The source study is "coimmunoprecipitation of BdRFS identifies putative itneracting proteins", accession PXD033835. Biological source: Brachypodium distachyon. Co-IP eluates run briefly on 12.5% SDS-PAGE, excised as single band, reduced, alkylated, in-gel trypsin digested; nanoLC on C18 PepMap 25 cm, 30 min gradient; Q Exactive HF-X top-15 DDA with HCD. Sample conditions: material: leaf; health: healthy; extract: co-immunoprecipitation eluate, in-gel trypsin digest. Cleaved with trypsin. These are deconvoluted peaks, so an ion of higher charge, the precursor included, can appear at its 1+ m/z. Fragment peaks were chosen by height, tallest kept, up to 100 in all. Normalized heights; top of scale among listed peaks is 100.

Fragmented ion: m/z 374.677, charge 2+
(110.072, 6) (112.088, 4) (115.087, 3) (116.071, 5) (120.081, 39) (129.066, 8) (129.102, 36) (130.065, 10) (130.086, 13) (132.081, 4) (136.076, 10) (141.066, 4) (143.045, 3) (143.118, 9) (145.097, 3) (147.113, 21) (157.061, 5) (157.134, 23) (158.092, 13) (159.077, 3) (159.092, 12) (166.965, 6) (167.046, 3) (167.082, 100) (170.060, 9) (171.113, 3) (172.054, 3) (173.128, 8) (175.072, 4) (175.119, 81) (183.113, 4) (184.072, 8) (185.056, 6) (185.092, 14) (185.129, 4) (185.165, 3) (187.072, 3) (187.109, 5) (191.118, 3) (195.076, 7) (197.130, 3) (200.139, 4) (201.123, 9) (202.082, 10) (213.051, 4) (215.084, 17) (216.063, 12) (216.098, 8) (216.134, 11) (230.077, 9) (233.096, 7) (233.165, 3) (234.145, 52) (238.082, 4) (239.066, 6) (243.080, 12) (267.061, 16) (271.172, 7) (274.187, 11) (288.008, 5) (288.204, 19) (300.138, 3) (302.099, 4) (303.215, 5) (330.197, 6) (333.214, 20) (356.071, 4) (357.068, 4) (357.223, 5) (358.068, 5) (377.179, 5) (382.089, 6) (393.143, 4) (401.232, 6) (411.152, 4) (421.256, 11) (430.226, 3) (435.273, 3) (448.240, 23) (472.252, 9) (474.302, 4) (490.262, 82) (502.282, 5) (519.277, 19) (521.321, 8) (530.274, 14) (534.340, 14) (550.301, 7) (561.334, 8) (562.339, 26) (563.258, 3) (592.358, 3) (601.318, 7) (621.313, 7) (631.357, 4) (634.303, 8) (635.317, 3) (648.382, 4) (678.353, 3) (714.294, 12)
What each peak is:
y1-18: 129.102
y1-17: 130.086
y1: 147.113
a2: 202.082
b2-17: 213.051
y2-18: 216.134
b2: 230.077
y2: 234.145
y3: 333.214
y4-18: 430.226
y4: 448.240
y5: 519.277
y6: 634.303
Proposed peptide: NDADVSK
Confidence in the match: 99%
Also possible: -
PTMs: none
Theoretical neutral mass: 747.3399 Da
Share of listed intensity explained: 21%
Backbone bonds with an ion: 6 of 6
Protein match: Vacuolar ATP synthase subunit E (LOC100841638, A0A0Q3GCU2)
Precursor neutral mass: 747.339 Da
Order taken from the database: none